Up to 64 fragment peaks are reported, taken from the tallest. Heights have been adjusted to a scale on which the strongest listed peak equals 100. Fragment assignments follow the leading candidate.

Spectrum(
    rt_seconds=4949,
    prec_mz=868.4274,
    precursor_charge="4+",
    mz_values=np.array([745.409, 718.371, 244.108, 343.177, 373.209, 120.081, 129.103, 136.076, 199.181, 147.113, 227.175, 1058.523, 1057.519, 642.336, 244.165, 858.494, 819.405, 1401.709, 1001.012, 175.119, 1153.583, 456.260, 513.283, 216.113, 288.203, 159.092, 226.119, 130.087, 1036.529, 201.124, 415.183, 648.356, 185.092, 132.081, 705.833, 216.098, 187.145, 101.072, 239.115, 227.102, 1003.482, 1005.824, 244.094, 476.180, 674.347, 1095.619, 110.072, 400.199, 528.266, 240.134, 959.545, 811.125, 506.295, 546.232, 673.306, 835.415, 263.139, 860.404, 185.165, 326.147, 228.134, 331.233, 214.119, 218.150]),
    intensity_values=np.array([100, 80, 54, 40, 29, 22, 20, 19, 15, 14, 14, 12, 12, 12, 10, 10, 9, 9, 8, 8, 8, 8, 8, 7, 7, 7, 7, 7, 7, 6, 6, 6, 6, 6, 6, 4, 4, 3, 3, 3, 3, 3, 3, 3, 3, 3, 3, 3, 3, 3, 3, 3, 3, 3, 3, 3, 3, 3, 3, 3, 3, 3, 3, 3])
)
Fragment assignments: 147.113 (y1+) | 218.150 (y2+) | 331.233 (y3+) | 648.356 (y6+) | 745.409 (y7+) | 373.209 (y7++) | 858.494 (y8+) | 959.545 (y9+) | 1401.709 (y13+) | 1001.012 (y18++) | 1036.529 (y19++) | 1153.583 (y21++) | 244.108 (b2+) | 343.177 (b3+) | 456.260 (b4+) | 513.283 (b5+) | 129.103 (y1-H2O+) | 130.087 (y1-NH3+) | 201.124 (y2-NH3+) | 216.113 (a2+) | 185.092 (int. PS) | 216.098 (int. SQ) | 227.102 (int. PE) | 326.147 (int. PNN) | 415.183 (int. PSTE) | 528.266 (int. PSTEL) | 101.072 (Imm-Q) | 120.081 (Imm-F) | 136.076 (Imm-Y) | 159.092 (Imm-W)
Top hit: GWVLGPNNYYSFASQQQKPEDTTIPSTELAK selected as M+1
ID confidence: more likely than not
Other contenders: GWVLGPN(deam)NYYSFASQQQKPEDTTIPSTELAK, less likely; GWVLGPNN(deam)YYSFASQQQKPEDTTIPSTELAK, less likely
Organism: Homo sapiens; Measured neutral mass: 3469.680 Da (M+1 peak)

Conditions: The sample under study is from Homo sapiens. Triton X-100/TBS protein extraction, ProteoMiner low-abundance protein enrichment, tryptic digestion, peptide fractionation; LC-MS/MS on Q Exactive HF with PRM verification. Recorded for this sample: material: bladder tissue; method: LC-MS/MS, Q Exactive HF. The peptides come from proteins digested with trypsin. Fragmentation was carried out by HCD.